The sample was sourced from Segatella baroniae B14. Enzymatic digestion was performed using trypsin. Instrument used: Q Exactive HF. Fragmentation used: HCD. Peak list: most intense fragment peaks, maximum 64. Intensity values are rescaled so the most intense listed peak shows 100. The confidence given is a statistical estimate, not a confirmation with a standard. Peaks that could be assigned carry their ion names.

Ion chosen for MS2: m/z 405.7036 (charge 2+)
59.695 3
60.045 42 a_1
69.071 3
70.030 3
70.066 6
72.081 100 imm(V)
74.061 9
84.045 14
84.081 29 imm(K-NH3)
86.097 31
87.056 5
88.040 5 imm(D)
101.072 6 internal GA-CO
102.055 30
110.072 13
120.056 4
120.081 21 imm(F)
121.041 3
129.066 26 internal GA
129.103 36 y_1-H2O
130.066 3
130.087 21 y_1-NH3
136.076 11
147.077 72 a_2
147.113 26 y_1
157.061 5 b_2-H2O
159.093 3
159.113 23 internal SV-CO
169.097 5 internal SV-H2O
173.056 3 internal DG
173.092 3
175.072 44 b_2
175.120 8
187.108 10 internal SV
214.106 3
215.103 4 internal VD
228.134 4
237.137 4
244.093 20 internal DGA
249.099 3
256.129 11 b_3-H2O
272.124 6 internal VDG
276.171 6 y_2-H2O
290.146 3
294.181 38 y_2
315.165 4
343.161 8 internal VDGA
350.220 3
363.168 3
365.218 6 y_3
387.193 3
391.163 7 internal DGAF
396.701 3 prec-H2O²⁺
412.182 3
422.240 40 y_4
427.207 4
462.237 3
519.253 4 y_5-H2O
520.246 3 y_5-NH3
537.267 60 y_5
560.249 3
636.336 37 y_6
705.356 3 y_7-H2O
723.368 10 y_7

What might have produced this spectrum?
SSVDGAFK
Certainty: 99%
Other candidates: none

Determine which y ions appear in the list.
y1, y2, y3, y4, y5, y6 and y7.

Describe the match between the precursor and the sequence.
The error is +0.9 ppm relative to the theoretical m/z of 405.7032.

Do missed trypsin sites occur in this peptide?
No.

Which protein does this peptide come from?
Uncharacterized protein (PBR_1732, D8DW11), residues 197 to 204.